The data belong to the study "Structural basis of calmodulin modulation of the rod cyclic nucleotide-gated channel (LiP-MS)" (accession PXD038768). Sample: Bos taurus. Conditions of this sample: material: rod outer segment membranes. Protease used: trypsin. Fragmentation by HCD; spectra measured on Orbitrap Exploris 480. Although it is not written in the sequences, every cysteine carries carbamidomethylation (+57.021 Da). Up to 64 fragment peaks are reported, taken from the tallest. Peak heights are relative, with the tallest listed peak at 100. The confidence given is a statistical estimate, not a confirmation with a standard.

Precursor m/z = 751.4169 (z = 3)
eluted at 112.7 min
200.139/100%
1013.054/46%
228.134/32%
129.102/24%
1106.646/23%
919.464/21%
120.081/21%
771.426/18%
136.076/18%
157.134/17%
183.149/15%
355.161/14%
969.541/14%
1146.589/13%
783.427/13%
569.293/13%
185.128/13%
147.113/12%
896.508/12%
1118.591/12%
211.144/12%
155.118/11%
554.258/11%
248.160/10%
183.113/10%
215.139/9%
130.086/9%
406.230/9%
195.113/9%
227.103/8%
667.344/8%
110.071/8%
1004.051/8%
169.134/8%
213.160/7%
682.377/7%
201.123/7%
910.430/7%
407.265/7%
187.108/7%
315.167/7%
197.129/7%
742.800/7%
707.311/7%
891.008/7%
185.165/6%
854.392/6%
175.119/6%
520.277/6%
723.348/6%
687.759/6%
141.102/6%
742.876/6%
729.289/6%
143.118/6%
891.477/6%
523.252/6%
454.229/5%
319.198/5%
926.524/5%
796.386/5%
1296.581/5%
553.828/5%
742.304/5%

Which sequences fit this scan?
NISSATGRYPVPLLTIYSATK - 0.99

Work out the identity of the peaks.
200.14: a2; 1013.05: y19(2+); 228.13: b2; 129.10: y1-18; 1106.65: y10; 136.08: immonium Y; 183.15: PL-28 internal; 969.54: y18(2+); 1146.59: b11; 783.43: y7; 569.29: y5; 147.11: y1; 896.51: y8; 1118.59: a11; 211.14: PL internal; 248.16: y2; 183.11: IS-18 internal; 215.14: LT internal; 130.09: y1-17; 406.23: y4; 1004.05: y19-18(2+); 169.13: PV-28 internal; 682.38: y6; 201.12: IS internal; 407.27: PVPL internal; 315.17: b3; 197.13: PV internal; 319.20: y3; 553.83: y10(2+)

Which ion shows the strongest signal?
That's a2 at m/z 200.139, in other words the first 2 residues (NI), charge 1+, minus CO.

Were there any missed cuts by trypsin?
No cut occurred after R8, so the count is 1.